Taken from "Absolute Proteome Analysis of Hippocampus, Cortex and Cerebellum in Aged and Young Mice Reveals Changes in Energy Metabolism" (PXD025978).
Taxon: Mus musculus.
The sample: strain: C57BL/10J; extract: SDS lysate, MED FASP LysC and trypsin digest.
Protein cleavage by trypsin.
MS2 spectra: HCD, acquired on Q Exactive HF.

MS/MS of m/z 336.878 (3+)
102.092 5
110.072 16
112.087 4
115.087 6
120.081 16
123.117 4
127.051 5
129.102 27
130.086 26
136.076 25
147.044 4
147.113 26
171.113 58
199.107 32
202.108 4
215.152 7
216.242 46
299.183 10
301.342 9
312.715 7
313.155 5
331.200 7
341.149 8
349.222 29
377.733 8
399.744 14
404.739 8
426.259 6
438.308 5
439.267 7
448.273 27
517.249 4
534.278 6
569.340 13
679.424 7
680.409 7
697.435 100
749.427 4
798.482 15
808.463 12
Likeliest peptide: IPTPRLPSK, probability 99%
Modified residues: none
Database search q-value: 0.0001
Protein match: Enhancer of mRNA-decapping protein 4 (Edc4, Q3UJB9)
Protein positions: 904-912
Species: Mus musculus
Measured neutral mass: 1007.612 Da
Order not fixed by the main ion series: P4-L6, P7-S8
Marked peaks:
112.09: imm. R-NH3
129.10: y1-H2O
130.09: y1-NH3
147.11: y1
171.11: int(PT-CO)
199.11: int(PT)
299.18: y8+++
331.20: y3
349.22: y6++
399.74: y7++
439.27: y8-H2O++
448.27: y8++
679.42: y6-H2O
680.41: y6-NH3
697.44: y6
798.48: y7